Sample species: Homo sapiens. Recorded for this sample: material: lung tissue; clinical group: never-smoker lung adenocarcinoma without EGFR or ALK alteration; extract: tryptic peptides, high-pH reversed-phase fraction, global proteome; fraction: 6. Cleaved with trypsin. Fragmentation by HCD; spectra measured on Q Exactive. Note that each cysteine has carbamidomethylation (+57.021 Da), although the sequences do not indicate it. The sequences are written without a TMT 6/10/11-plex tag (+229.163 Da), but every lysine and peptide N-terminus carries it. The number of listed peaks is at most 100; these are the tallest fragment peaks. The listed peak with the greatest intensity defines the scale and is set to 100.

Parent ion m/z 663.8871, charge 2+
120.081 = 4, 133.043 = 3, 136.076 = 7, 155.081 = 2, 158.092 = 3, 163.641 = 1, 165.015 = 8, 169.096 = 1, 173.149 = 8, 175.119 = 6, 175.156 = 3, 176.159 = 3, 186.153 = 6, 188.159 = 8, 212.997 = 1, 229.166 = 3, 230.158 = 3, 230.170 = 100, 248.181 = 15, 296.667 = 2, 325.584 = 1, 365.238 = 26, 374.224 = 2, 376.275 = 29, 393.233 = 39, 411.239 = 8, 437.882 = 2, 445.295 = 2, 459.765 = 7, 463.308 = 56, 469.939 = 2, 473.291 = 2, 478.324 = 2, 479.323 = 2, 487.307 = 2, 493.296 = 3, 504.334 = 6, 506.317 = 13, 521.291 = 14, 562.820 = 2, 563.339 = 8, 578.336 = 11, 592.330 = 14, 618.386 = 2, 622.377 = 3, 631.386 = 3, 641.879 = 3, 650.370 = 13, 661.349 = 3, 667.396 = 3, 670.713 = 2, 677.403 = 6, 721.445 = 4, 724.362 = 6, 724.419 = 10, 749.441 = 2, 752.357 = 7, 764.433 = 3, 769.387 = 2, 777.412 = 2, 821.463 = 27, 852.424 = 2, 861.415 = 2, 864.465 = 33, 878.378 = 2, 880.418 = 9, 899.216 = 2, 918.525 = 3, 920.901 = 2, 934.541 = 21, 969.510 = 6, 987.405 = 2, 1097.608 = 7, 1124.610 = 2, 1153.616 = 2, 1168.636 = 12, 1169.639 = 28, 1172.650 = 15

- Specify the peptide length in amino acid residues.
  Length: 8 residues.

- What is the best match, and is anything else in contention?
  YLGSVDSK
Assignment confidence: near certain, 99%
Close rivals: none found

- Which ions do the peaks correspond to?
  230.170 = tag ion; 463.308 = y2; 393.233 = b1; 864.465 = b6; 376.275 = y1; 821.463 = y6; 365.238 = a1; 934.541 = y7; 506.317 = b2; 650.370 = b4; 578.336 = y3; 563.339 = b3; 136.076 = immonium Y; 677.403 = y4; 721.445 = a5; 764.433 = y5; 622.377 = a4; 749.441 = b5; 478.324 = a2; 445.295 = y2-H2O

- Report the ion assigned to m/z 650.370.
  m/z 650.370 is b4: the first 4 residues (YLGS), charge 1+.

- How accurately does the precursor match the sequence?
  Theoretical m/z = 663.8871, thus error = 0.0 ppm.

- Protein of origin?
  Phosphofurin acidic cluster sorting protein 1 (PACS1, Q6VY07), residues 672 to 679.

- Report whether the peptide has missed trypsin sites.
  None present.